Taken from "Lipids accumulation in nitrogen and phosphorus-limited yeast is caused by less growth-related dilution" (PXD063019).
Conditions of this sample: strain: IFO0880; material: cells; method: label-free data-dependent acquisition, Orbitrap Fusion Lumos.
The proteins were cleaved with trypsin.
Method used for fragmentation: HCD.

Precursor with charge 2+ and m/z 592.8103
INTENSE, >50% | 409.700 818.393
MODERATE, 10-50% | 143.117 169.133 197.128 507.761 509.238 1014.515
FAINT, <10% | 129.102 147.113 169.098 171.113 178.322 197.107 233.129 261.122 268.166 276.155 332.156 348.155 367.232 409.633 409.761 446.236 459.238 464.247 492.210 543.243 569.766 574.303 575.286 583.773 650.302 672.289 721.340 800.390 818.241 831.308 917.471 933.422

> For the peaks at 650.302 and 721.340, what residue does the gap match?
That is a gap of 71.038, so it matches alanine (A) (residue mass 71.037).

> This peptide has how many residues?
Residue count: 12.

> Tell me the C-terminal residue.
The residue is lysine (K).

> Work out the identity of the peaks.
129.102 = y1-H2O, 143.117 = a2, 147.113 = y1, 169.098 = internal PA, 169.133 = internal VP-CO, 171.113 = b2, 197.128 = internal VP, 268.166 = b3, 276.155 = y2, 367.232 = b4, 409.700 = y8++, 459.238 = y9++, 507.761 = y10++, 543.243 = internal PAGSTE, 650.302 = y6, 721.340 = y7, 800.390 = y8-H2O, 818.393 = y8, 917.471 = y9, 1014.515 = y10

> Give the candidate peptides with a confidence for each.
#1 AVPVPAGSTEEK (prob. 99%)

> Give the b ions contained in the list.
b2, b3 and b4.

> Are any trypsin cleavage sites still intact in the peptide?
The peptide contains none.

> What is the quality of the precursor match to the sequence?
The calculated m/z equals 592.8115; accordingly, the error equals -2.0 ppm.

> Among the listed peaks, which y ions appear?
y1, y2, y6, y7, y8, y9 and y10.